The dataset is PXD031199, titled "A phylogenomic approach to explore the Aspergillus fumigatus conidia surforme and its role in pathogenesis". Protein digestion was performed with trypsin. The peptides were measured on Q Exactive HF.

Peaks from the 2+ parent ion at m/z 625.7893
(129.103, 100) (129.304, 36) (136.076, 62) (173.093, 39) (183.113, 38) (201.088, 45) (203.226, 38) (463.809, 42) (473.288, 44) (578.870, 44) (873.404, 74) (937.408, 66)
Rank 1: EAISDM(+15.99)DNLAR 60%
Interpreted peaks: a2 at 173.093, b2 at 201.088, y4 at 473.288, y8-CH4SO at 873.404, y8 at 937.408